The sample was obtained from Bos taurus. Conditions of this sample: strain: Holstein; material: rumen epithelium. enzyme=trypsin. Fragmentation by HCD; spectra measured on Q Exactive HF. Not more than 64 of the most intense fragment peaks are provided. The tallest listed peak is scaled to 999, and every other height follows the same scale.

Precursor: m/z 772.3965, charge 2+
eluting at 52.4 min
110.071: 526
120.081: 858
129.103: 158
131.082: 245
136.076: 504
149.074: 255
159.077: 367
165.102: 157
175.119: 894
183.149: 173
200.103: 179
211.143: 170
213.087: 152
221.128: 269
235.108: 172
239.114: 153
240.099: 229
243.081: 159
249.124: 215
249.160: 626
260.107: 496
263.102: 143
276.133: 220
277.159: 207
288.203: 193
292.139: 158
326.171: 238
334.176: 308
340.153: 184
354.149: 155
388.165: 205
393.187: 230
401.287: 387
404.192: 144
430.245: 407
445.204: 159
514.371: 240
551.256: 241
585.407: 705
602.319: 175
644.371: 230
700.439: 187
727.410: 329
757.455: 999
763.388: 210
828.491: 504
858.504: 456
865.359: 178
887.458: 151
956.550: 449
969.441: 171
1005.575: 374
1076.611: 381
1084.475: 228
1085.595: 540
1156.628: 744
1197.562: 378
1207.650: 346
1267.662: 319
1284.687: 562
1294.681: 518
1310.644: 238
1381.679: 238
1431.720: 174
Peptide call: MQQAEQALQDLLR
Probability: 0.99
Runners-up: none in contention
PTMs: none
Calculated mass: 1542.7824 Da
Bond coverage: 10 of 12
From protein: Laminin subunit gamma-2 (LAMC2, A0AAA9ST58)
What each peak is:
* 175.119 = y1
* 243.081 = b2-NH3
* 260.107 = b2
* 288.203 = y2
* 388.165 = b3
* 401.287 = y3
* 644.371 = y5
* 757.455 = y6
* 763.388 = precursor-H2O^2+
* 828.491 = y7
* 956.550 = y8
* 1085.595 = y9
* 1156.628 = y10
* 1267.662 = y11-NH3
* 1284.687 = y11